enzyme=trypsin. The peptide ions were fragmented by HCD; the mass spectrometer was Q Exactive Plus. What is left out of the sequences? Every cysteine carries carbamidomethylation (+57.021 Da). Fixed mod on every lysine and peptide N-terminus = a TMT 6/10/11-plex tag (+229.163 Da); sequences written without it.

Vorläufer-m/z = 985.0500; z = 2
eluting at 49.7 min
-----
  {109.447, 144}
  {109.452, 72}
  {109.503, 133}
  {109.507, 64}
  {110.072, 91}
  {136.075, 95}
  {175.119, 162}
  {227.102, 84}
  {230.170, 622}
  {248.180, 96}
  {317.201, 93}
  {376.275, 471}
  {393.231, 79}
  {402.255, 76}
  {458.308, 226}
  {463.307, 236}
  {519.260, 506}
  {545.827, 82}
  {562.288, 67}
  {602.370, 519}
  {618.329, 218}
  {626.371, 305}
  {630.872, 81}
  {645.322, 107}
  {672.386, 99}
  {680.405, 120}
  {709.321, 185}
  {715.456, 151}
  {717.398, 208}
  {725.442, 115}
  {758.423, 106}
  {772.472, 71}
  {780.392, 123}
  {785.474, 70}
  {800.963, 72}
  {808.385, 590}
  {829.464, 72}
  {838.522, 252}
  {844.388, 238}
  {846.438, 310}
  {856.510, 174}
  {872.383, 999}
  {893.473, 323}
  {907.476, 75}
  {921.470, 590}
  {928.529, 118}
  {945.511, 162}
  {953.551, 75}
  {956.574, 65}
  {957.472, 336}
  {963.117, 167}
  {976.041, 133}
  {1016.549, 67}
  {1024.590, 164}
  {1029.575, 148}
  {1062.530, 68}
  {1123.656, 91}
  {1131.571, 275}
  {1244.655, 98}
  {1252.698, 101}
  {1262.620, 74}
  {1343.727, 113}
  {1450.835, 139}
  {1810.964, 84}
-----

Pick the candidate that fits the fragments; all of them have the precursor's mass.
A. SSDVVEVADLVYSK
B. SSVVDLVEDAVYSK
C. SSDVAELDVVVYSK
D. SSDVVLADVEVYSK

Final answer: A, SSDVVEVADLVYSK. Count of matched b and y ions: 20 for A, 10 for B, 10 for C and 14 for D.

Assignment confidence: 99%
Annotated peaks:
ion	m/z
tag ion	230.170
b3	519.260
y1	376.275
b6	846.438
y3	626.371
b9	1131.571
y5	838.522
y2	463.307
b4	618.329
b5	717.398
y7	1024.590
b7	945.511
y11	1450.835
precursor-18^2	976.041
y4	725.442
b11	1343.727
y9	1252.698
b10	1244.655
imm Y	136.075
b1	317.201
y8	1123.656
y6	953.551
b8	1016.549